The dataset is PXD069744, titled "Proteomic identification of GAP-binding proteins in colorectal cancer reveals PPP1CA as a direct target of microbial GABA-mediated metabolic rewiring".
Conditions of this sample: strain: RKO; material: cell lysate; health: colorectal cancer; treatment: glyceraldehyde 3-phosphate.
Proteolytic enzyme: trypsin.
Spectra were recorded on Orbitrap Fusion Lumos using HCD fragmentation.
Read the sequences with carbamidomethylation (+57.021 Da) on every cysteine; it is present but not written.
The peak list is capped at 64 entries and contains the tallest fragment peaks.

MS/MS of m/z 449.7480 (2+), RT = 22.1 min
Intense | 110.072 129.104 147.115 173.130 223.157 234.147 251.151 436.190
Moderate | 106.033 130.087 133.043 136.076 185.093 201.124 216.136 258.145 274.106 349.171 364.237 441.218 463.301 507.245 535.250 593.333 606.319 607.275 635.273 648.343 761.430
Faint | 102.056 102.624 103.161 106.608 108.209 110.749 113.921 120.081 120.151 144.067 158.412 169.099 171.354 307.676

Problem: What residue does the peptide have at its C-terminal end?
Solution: K, that is, lysine.

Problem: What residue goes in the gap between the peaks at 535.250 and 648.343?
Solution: The distance between the peaks is 113.093, which fits the residue mass of leucine or isoleucine (L/I), 113.084.

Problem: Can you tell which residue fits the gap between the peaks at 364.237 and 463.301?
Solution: The peaks are 99.064 apart, matching valine (V) with residue mass 99.068.

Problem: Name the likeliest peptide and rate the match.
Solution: HLLVCEK
Posterior probability: 0.99

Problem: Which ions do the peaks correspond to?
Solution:
y1 +K 147.115
y3 +CE 436.190
y4 +V 535.250
y5 +L 648.343
y6 +L 761.430
b2 +HL 251.151
b3 +L 364.237
b4 +V 463.301
y1-H2O 129.104
y1-NH3 130.087
y2-H2O 258.145
a2 223.157
E immonium 102.056
H immonium 110.072
C(cam) immonium 133.043

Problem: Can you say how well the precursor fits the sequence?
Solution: Calc. m/z 449.7444, error +8.0 ppm.

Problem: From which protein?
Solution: Ribonuclease P protein subunit p40 (RPP40, O75818), residues 13 to 19.